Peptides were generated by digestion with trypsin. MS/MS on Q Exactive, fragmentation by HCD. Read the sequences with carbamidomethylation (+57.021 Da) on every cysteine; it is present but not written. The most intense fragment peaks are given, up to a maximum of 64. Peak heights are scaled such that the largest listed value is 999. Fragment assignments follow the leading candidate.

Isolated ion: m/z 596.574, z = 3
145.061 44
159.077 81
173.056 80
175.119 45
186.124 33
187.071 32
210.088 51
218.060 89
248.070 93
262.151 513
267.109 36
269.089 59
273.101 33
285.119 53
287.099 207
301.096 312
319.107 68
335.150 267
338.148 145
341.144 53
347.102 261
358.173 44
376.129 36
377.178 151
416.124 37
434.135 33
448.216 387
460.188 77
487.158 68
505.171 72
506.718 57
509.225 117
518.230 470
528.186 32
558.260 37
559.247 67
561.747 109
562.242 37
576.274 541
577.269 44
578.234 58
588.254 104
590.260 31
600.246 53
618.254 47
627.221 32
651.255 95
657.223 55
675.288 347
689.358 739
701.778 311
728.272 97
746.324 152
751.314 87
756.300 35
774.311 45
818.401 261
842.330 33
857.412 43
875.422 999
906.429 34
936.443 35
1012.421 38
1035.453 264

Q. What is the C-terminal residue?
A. R, that is, arginine.

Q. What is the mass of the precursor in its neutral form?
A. 1786.700 Da [(m/z − 1.00728) × 3].

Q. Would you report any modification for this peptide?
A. No reportable modification.

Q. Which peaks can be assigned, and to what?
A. 175.12 (y1 +R) | 335.15 (y2 +C) | 578.23 (y5 +GAD) | 675.29 (y6 +P) | 338.15 (y6 2+) | 746.32 (y7 +A) | 1012.42 (y9 +HE) | 506.72 (y9 2+) | 651.26 (y11 2+ +CE) | 701.78 (y12 2+ +T) | 751.31 (y13 2+ +V) | 173.06 (b2 +DG) | 287.10 (b3 +N) | 269.09 (b3-H2O) | 145.06 (a2) | 341.14 (int(PGAD)) | 347.10 (int(ADC)) | 528.19 (int(TCEH))

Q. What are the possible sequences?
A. DGNVTCEHEAPGADCR - confident, 99%
Apparently also in the isolation window: ASCGELQADSR (2+), giving 159.08 (b2) | 262.15 (y2) | 319.11 (b3) | 376.13 (b4) | 377.18 (y3) | 448.22 (y4) | 505.17 (b5) | 576.27 (y5) | 618.25 (b6) | 689.36 (y6) | 818.40 (y7) | 875.42 (y8) | 1035.45 (y9)